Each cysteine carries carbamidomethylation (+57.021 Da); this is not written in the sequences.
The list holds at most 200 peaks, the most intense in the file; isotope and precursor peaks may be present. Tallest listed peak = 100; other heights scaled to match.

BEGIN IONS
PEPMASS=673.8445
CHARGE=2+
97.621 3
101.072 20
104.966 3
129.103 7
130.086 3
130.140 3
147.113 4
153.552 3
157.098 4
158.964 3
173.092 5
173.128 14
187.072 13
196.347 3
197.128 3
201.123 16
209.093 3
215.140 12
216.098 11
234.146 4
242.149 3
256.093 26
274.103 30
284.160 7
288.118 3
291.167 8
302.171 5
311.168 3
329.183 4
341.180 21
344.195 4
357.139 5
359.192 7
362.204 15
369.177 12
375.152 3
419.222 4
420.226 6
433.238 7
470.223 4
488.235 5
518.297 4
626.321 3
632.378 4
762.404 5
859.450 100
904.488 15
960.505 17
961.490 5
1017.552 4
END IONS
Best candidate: ADSLTPSELAQSK
ID confidence: high, 99%
Molecular formula: C56H95N15O23 | Mass error: +1.4 ppm | Cleavages seen: 9 of 12 | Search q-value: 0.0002 | From protein: Septin-type G domain-containing protein (BJF96_g4810, A0A2J8DL80)
Fragment ions:
mz,ion
859.450,y8
274.103,b3
256.093,b3-H2O
101.072,immonium Q
960.505,y9
201.123,internal SL
362.204,y3
173.128,internal SL-CO
187.072,b2
369.177,b4-H2O
215.140,internal LT
216.098,internal QS
433.238,y4
129.103,y1-H2O
284.160,internal SLT-H2O
762.404,y7
302.171,internal SLT
488.235,b5
234.146,y2
329.183,y6-H2O^2
147.113,y1
470.223,b5-H2O
344.195,y3-H2O
130.086,y1-NH3
197.128,internal LT-H2O

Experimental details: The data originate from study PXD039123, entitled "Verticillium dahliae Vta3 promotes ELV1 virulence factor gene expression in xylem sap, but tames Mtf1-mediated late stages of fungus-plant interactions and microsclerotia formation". Origin (species): Verticillium dahliae JR2. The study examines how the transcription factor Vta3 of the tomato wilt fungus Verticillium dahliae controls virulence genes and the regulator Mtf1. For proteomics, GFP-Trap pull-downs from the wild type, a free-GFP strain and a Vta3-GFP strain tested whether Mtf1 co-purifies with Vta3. Experimental condition: strain: JR2; material: mycelium; medium: potato dextrose medium; time: 5 days growth; extract: GFP-Trap pull-down eluate. The protein sample was treated with trypsin for digestion. Data acquired on Q Exactive HF. Processing: isotope clusters collapsed and converted to charge 1; other peaks left as measured.